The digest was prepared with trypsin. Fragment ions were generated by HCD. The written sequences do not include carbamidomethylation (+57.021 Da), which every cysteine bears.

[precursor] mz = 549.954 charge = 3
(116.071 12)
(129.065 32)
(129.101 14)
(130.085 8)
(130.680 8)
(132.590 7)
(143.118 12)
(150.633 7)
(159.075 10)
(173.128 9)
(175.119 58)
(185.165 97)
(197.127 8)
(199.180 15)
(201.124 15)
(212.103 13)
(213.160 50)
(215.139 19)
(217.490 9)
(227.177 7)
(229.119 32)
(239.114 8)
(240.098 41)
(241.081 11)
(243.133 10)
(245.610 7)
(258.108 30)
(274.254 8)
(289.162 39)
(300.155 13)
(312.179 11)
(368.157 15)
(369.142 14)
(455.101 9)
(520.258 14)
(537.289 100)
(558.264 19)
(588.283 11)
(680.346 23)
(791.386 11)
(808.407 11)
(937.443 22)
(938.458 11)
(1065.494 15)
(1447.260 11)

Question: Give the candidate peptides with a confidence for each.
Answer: VLLEQQEQE[Methyl]PQHR [fairly confident, 90%]

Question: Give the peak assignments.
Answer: 175.119 is y(1), 185.165 is a(2), 199.180 is int. LL-CO, 213.160 is b(2), 215.139 is int. LE-CO, 227.177 is int. LL, 240.098 is int. EQ-H2O, 243.133 is int. LE, 258.108 is int. EQ, 312.179 is y(2), 520.258 is y(4)-NH3, 537.289 is y(4), 588.283 is y(9)-H2O^2, 680.346 is y(5), 791.386 is y(6)-NH3, 808.407 is y(6), 937.443 is y(7)